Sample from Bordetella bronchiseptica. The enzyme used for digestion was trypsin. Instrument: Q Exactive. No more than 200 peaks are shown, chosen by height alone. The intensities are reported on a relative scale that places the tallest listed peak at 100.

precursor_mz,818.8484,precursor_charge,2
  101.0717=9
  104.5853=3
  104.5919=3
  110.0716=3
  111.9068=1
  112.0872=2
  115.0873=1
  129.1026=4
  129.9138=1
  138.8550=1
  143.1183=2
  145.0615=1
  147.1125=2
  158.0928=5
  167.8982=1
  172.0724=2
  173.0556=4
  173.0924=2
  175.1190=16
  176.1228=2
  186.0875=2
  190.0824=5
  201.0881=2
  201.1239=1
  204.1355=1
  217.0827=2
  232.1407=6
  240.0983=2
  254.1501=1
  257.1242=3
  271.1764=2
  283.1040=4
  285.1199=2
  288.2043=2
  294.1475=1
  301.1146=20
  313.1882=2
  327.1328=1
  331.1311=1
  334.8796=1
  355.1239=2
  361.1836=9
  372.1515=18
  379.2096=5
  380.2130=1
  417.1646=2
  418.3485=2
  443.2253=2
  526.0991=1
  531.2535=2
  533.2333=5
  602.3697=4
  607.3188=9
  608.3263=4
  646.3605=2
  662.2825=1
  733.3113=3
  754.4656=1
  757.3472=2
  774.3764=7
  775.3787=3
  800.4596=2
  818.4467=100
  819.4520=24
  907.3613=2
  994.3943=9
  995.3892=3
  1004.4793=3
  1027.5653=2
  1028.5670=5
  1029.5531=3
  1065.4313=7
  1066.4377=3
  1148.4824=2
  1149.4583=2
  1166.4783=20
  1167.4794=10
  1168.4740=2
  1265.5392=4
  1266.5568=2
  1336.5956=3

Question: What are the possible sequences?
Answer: {"DGQAVTASC[Propionamide]AEGDEGR": 0.90}

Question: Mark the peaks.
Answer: 175.1190 [y1+]; 232.1407 [y2+]; 361.1836 [y3+]; 533.2333 [y5+]; 662.2825 [y6+]; 733.3113 [y7+]; 907.3613 [y8+]; 994.3943 [y9+]; 1065.4313 [y10+]; 1166.4783 [y11+]; 1265.5392 [y12+]; 1336.5956 [y13+]; 173.0556 [b2+]; 301.1146 [b3+]; 372.1515 [b4+]; 158.0928 [y1-NH3+]; 1149.4583 [y11-NH3+]; 283.1040 [b3-H2O+]; 355.1239 [b4-NH3+]; 145.0615 [a2+]; 173.0924 [int(TA)]; 186.0875 [int(GQ)]; 201.0881 [int(AE)]; 201.1239 [int(VT)]; 257.1242 [int(GQA)]; 101.0717 [imm Q]; 112.0872 [imm R-NH3]; 176.1228 [y1+ isotope]; 995.3892 [y9+ isotope]; 1066.4377 [y10+ isotope]; 1167.4794 [y11+ isotope]; 1168.4740 [y11+ 2nd isotope]

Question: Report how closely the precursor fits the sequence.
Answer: Calc. m/z 818.8470, error +1.7 ppm.